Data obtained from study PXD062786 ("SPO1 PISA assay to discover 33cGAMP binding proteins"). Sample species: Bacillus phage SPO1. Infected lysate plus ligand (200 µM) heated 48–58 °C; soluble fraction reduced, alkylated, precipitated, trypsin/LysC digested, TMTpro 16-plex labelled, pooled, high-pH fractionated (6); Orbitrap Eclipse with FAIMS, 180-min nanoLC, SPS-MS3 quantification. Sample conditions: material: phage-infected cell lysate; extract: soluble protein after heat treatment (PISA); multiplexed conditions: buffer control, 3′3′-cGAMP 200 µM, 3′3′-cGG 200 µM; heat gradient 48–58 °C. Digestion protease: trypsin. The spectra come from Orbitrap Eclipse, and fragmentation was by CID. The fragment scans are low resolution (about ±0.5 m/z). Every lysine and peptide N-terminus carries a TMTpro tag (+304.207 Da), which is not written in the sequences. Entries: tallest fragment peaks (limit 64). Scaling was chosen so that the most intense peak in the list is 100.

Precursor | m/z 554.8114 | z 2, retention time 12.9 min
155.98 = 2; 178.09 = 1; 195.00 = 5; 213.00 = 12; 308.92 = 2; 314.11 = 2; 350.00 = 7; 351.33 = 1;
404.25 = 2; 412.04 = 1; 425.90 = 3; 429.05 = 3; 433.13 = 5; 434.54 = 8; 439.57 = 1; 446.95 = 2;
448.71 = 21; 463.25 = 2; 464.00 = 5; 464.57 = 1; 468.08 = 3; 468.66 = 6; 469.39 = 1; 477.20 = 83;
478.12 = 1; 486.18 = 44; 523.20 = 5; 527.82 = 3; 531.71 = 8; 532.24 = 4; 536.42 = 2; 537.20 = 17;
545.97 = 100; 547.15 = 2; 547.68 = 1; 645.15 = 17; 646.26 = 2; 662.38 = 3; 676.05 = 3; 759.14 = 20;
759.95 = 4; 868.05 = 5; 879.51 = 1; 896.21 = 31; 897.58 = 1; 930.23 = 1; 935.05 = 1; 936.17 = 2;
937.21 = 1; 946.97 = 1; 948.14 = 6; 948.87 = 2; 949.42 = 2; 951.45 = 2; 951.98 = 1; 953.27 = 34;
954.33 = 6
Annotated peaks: 195.00 -> y2-H2O; 213.00 -> y2; 350.00 -> y3; 433.13 -> b1; 446.95 -> y4-NH3; 448.71 -> b5++; 464.00 -> y4; 477.20 -> b6++; 645.15 -> b3; 646.26 -> b3 isotope; 676.05 -> y6; 759.14 -> b4; 759.95 -> b4 isotope; 896.21 -> b5; 953.27 -> b6; 954.33 -> b6 isotope
ID: QLVNHGH
Confidence in the match: high
Mass error: -2.5 ppm
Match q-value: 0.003
Measured neutral mass: 1107.608 Da